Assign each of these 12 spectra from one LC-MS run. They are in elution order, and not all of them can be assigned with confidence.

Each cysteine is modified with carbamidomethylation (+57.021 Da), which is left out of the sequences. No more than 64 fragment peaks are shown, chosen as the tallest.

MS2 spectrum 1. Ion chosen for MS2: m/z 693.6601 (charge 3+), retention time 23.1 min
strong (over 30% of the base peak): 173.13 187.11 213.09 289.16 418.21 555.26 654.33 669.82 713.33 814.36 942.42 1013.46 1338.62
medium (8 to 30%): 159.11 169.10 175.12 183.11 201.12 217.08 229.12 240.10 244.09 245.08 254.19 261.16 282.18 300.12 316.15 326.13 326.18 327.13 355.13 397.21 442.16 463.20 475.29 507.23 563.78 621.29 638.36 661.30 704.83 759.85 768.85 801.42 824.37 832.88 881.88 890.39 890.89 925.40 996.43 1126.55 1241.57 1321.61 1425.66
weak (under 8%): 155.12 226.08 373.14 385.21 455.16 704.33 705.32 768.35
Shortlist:
  VSIDE(-18.01)QSPDIAQCVHENR	weak
  VSID(-18.01)EQSPDIAQCVHENR	very weak
  VSIDEQS(-18.01)PDIAQCVHENR	very weak
Positional isomers that this scan does not fully resolve.
Fragment matches for the leading candidate: y8 (1013.46) | y4 (555.26) | y11 2+ (669.82) | y11 (1338.62) | y7 (942.42) | y6 (814.36) | int SI-CO (173.13) | y2 (289.16) | int PD (213.09) | y3 (418.21) | b2 (187.11) | y12 2+ (713.33) | y5 (654.33) | a2 (159.11) | y9 (1126.55) | y13-NH3 2+ (768.85) | int SI (201.12) | y9 2+ (563.78) | y8 2+ (507.23) | y1 (175.12) | y14-NH3 2+ (824.37) | int SPD (300.12) | b4-H2O (397.21) | y14 2+ (832.88) | b3-H2O (282.18) | int ID (229.12) | y15-NH3 2+ (881.88) | y11-NH3 2+ (661.30) | y7-NH3 (925.40) | y8-NH3 (996.43) | y10 (1241.57) | int SI-H2O (183.11) | int SID (316.15) | y15 2+ (890.39) | y12-H2O 2+ isotope (704.83) | int E(-18.01)QS (327.13) | int EN (244.09) | b2-H2O (169.10) | y11-NH3 (1321.61) | int DE(-18.01)Q (355.13) | y10 2+ (621.29) | int E(-18.01)Q (240.10) | y7-NH3 2+ (463.20) | int DE(-18.01)QS (442.16) | y12-H2O 2+ (704.33) | int EN-H2O (226.08)

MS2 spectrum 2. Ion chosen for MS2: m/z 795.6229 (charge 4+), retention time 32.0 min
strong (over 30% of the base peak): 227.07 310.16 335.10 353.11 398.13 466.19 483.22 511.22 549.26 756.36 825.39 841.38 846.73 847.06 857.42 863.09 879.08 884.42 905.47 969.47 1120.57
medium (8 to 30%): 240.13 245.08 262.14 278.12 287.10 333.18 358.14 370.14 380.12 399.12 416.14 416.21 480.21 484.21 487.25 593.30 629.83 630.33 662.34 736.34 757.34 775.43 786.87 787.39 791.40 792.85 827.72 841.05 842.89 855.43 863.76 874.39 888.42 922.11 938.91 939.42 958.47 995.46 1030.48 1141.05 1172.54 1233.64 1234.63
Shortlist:
  EDGNILGHK(+226.08)LEYNYNSHNVYIM(+15.99)ADK	strong
Cleavages seen: 17 of 24 | Order not shown by the fragments: E1-D2, G3-N4, N13-H17, D24-K25
Fragment matches: b5-H2O (511.22) | b4-H2O (398.13) | y20 3+ (884.42) | y19 3+ (846.73) | b2-H2O (227.07) | y6 (756.36) | y8 (969.47) | int GHK(+226.08) (549.26) | y8-CH4SO (905.47) | y15 2+ (938.91) | y4 (480.21) | int LGHK(+226.08) (662.34) | y4-CH4SO (416.21) | y3 (333.18) | y14 2+ (874.39) | y17 2+ (1172.54) | y18 3+ (827.72) | b2 (245.08) | y13 2+ (792.85) | y2 (262.14) | y7 (855.43) | b4 (416.14) | y21 3+ (922.11) | y16 2+ (995.46) | int DGN (287.10) | y5 (593.30)

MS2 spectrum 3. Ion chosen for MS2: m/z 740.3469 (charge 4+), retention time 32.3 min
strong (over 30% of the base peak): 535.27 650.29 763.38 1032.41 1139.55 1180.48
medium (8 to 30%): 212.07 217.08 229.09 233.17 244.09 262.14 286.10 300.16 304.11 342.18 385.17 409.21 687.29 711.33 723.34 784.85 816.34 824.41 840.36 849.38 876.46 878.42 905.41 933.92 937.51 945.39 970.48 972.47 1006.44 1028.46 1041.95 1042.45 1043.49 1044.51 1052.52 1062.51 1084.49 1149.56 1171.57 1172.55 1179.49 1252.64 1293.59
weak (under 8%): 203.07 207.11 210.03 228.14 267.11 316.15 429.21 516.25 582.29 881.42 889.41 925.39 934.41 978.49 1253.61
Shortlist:
  SESVNEGHPDKICDQISDAILDSCLR	strong
Cleavages seen: 11 of 25 | Order not shown by the fragments: S1-E2, V4-H8, P9-I12, C13-I16, S23-R26
Fragment matches: y5 (650.29) | y6 (763.38) | y4 (535.27) | b2 (217.08) | b18 2+ (1006.44) | b19 2+ isotope (1042.45) | int DAI (300.16) | b8 (840.36) | y10 (1149.56) | y7 (876.46) | b19 2+ (1041.95) | int NE (244.09) | b3 (304.11) | y9 (1062.51) | y9-H2O (1044.51) | b16 2+ (905.41) | b12 (1293.59) | b4-H2O (385.17) | b3-H2O (286.10) | int SD (203.07) | y15-NH3 2+ (881.42)

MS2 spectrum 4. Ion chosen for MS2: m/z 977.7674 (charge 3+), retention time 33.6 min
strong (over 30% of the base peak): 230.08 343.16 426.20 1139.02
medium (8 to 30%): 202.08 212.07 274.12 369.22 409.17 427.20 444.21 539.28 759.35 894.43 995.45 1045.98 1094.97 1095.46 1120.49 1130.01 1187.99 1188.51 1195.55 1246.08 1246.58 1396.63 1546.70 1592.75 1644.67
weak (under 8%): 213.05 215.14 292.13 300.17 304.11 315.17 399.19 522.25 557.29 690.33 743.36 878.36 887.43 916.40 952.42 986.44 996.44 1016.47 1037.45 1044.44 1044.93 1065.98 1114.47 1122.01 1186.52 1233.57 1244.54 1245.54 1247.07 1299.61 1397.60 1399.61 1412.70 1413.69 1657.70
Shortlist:
  DNLTLWTSDLQGDQTEEKS(+79.97)KDEGLE	strong
Cleavages seen: 9 of 24 | Order not shown by the fragments: D1-N2, S8-Q11, G12-E16, E17-S19, K20-E25
Fragment matches: b2 (230.08) | b4-H2O (426.20) | b3 (343.16) | y20-H3PO4 2+ (1139.02) | b4 (444.21) | y7-H3PO4 (759.35) | b5-H2O (539.28) | y19-H3PO4 2+ (1045.98) | y11-H3PO4 (1246.58) | b2-H2O (212.07) | y18-H3PO4 2+ (995.45) | y14-H3PO4 (1546.70) | a2 (202.08) | y16-H3PO4 2+ (894.43) | y19 2+ (1094.97) | y21-H3PO4 2+ (1195.55) | y22-H3PO4 2+ (1246.08) | y14 (1644.67) | y20 2+ (1187.99) | y8-H3PO4 (887.43) | b2-NH3 (213.05) | b5 (557.29) | b6 (743.36) | int LT (215.14) | int TSD (304.11) | a3 (315.17) | y9 (1114.47) | y21 2+ (1244.54) | y6 (690.33) | y24-H2O 2+ (1399.61) | y15-NH3 2+ (878.36) | y18 2+ (1044.44)

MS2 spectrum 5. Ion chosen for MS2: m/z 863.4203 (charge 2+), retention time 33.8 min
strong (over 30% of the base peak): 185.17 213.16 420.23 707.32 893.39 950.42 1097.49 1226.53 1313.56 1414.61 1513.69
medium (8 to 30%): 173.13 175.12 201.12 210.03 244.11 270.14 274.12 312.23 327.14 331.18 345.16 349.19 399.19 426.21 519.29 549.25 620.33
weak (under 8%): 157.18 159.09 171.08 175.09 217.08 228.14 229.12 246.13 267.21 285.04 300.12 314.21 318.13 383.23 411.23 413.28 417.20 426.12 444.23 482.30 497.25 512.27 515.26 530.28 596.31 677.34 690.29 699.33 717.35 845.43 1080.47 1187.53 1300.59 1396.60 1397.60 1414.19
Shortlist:
  VLVTSEFGWSANMER	very strong
Cleavages seen: 10 of 14 | Order not shown by the fragments: V1-L2, S10-A11, N12-E14
Fragment matches: b2 (213.16) | y8 (950.42) | y12 (1414.61) | y9 (1097.49) | a2 (185.17) | y11 (1313.56) | y6 (707.32) | y10 (1226.53) | y13 (1513.69) | y7 (893.39) | int VT (201.12) | y1 (175.12) | int WSA (345.16) | b3 (312.23) | int VT-CO (173.13) | y4 (549.25) | int WS (274.12) | int GW (244.11) | int WSA-H2O (327.14) | int TSE-H2O (300.12) | b4 (413.28) | y12-H2O isotope (1397.60) | int TSE (318.13) | y12-H2O (1396.60) | y3-H2O (417.20) | immonium W (159.09) | int SE (217.08) | y6-NH3 (690.29) | b5-H2O (482.30) | y9-NH3 (1080.47) | int LVT (314.21)

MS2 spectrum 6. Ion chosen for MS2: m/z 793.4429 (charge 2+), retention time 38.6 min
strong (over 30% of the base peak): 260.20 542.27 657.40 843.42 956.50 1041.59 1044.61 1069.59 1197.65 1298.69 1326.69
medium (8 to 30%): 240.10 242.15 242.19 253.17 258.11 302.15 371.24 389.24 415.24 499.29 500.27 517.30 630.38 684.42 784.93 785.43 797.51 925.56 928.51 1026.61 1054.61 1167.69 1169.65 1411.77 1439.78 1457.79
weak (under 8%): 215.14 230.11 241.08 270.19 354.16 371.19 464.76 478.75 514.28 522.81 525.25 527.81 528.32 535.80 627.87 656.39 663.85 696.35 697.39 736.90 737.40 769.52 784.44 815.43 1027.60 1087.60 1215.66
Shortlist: no peptide assigned

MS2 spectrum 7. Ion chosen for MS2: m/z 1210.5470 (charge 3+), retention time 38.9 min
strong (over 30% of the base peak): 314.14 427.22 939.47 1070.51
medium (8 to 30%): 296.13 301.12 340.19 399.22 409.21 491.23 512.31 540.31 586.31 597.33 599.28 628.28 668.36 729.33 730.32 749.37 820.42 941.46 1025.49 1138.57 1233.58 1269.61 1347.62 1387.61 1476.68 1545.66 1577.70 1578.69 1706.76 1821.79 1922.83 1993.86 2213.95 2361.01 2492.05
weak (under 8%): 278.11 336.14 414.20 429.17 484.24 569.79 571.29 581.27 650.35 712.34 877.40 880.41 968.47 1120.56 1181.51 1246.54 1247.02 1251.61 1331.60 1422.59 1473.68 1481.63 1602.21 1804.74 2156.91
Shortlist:
  SPELIGAGDQGIMFGYATDETENYMPLTHHYAT	very strong
Cleavages seen: 24 of 32 | Order not shown by the fragments: S1-E3, G8-Q10, P26-L27, H30-T33
Fragment matches: b3 (314.14) | b4 (427.22) | y8 (939.47) | y9 (1070.51) | a4 (399.22) | b5 (540.31) | y19 (2213.95) | y16 (1922.83) | int PEL (340.19) | y17 (1993.86) | y4 (491.23) | a5 (512.31) | b12 (1138.57) | b3-H2O (296.13) | y20 (2361.01) | y5 (628.28) | b4-H2O (409.21) | y15 (1821.79) | y6 (729.33) | y14 (1706.76) | y10 (1233.58) | y11 (1347.62) | b13 (1269.61) | int PLTHHY (749.37) | y13 (1577.70) | y12 (1476.68) | y28 2+ (1545.66) | y21 (2492.05) | b11 (1025.49) | int PLTHH (586.31) | y12-NH3 2+ (730.32) | b6 (597.33) | b7 (668.36) | y18 (2156.91) | y21 2+ (1246.54) | y26 2+ (1481.63) | b13-H2O (1251.61) | b10 (968.47) | b15 (1473.68) | b7-H2O (650.35) | y29 2+ (1602.21) | y23 2+ (1331.60) | int NY (278.11) | int DQGI (414.20) | y15-NH3 (1804.74) | b12-H2O (1120.56)

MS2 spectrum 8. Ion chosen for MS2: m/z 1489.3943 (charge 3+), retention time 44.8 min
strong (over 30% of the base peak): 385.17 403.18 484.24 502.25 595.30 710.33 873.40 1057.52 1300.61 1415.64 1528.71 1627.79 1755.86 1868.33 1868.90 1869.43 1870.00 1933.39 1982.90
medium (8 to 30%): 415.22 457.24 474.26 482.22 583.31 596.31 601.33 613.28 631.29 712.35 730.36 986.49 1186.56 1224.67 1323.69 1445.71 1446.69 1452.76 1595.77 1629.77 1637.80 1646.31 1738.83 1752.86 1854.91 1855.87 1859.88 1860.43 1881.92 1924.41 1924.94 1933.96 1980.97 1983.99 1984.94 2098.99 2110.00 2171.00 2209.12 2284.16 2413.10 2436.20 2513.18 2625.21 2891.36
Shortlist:
  VSDTVVEPYNATLSVHQLVEN(+0.98)ADEVQVIDNEALYDICFR	weak
  VSDTVVEPYNATLSVHQ(+0.98)LVENADEVQVIDNEALYDICFR	very weak
  VSDTVVEPYN(+0.98)ATLSVHQLVENADEVQVIDNEALYDICFR	very weak
Positional isomers that this scan does not fully resolve.
Fragment matches for the leading candidate: y32 2+ (1868.90) | y12 (1528.71) | y11 (1415.64) | b5 (502.25) | b4-H2O (385.17) | b4 (403.18) | y4 (595.30) | b5-H2O (484.24) | y6 (873.40) | y10 (1300.61) | y8 (1057.52) | y14 (1755.86) | y5 (710.33) | y13 (1627.79) | y33 2+ (1933.39) | y33-H2O 2+ (1924.41) | y3 (482.22) | y7 (986.49) | y30 2+ (1738.83) | b36-H2O 2+ (1983.99) | a5 (474.26) | y33-NH3 2+ (1924.94) | b6 (601.33) | b7 (730.36) | y21 (2513.18) | b7-H2O (712.35) | y32-H2O 2+ (1859.88) | b6-H2O (583.31) | y17 (2098.99) | y9 (1186.56) | y15 (1854.91) | y27 2+ (1595.77) | y24 (2891.36) | y28 2+ (1646.31) | int DTVV (415.22) | y28-NH3 2+ (1637.80)

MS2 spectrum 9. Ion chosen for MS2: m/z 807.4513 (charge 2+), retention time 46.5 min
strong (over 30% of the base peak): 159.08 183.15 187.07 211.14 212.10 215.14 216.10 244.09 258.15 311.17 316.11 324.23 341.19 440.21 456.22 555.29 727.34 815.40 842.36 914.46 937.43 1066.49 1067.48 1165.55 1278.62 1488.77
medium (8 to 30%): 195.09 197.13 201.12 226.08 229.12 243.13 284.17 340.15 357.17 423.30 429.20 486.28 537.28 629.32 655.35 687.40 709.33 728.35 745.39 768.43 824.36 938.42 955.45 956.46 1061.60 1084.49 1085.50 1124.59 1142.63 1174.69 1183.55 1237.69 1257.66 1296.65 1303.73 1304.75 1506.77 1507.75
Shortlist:
  PNVEIFNIAENLLK	moderate
Fragment matches: b2 (212.10) | b4 (440.21) | b3 (311.17) | y9 (1061.60) | y11 (1303.73) | y6 (687.40) | y10 (1174.69)

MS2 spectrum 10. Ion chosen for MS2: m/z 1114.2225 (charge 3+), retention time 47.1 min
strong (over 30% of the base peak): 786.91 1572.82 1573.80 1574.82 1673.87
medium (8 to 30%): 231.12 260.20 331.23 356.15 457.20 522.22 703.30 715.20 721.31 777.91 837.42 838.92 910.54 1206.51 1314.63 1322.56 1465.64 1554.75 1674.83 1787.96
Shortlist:
  MVPEETTYWDSNVITPGTEFMHELSIALK isolated at M+2	weak
Fragment matches: y14 (1572.82) | y14 2+ (786.91) | y15 (1673.87) | y3 (331.23) | int PEET (457.20) | int PEETTY (721.31) | int PEE (356.15) | y8 (910.54) | y15 2+ (837.42) | y2 (260.20) | y27 2+ (1554.75) | b2 (231.12) | y14-H2O 2+ (777.91)

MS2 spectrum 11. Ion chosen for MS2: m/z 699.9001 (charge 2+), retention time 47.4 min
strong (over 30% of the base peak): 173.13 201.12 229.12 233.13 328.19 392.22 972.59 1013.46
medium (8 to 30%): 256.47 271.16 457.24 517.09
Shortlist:
  EVVELPILNPYL	strong
Cleavages seen: 4 of 11 | Order not shown by the fragments: E1-V2, L5-N9, P10-L12
Fragment matches: b2 (229.12) | a2 (201.12) | b3 (328.19) | y3 (392.22) | b4 (457.24)

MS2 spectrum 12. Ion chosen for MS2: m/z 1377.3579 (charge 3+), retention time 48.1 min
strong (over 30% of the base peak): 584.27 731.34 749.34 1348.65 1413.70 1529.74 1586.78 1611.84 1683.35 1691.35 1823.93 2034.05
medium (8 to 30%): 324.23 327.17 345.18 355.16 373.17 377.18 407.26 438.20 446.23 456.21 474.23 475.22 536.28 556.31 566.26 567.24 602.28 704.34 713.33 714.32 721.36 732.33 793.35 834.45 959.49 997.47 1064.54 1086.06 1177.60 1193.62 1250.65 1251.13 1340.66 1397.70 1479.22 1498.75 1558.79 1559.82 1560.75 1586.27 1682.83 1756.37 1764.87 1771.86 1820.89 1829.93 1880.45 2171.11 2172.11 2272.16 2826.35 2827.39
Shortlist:
  N(+0.98)GSITQFPILTMPNDDITHPIPDLTGYITEGQIFVDR	very strong
Cleavages seen: 21 of 36 | Order not shown by the fragments: N1-I4, P8-I9, P13-D15, D16-I17, P20-I21, P22-D23, T29-E30, G31-I33, F34-R37
Fragment matches: y30 2+ (1691.35) | y18 (2034.05) | y16 (1823.93) | y25 2+ (1413.70) | b7 (749.34) | y28 2+ isotope (1586.78) | b7-H2O (731.34) | y27 2+ (1529.74) | y14 (1611.84) | b6-H2O (584.27) | b7-NH3 (732.33) | b5-H2O (456.21) | y7 (834.45) | y31 2+ (1764.87) | b4-H2O (355.16) | y30-NH3 2+ (1682.83) | b5 (474.23) | b6 (602.28) | y28 2+ (1586.27) | y26 2+ (1479.22) | y19 isotope (2172.11) | y10 (1177.60) | b4 (373.17) | y9 (1064.54) | y22 2+ (1250.65) | y12 (1397.70) | a7 (721.36) | y19 (2171.11) | int TQF (377.18) | b23-H2O 2+ (1251.13) | b9 (959.49) | int PIL (324.23) | y4 (536.28) | int PILTM (556.31) | y13 (1498.75) | a4 (345.18) | y11 (1340.66) | y19 2+ (1086.06) | y31-NH3 2+ (1756.37) | y25 (2826.35) | y20 (2272.16)

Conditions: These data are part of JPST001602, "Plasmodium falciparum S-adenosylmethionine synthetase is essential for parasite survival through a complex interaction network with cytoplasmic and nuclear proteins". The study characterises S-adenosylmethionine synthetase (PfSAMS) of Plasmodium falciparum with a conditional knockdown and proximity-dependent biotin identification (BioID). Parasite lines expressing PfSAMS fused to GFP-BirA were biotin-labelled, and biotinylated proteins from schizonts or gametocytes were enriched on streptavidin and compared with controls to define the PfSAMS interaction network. Recorded for this sample: organism: Plasmodium falciparum; strain: NF54; extract: streptavidin pull-down of biotinylated proteins; method: nanoLC-MS/MS Orbitrap Exploris 480 DDA positive mode. Proteolysis was carried out with trypsin. MS2 fragmentation method: HCD.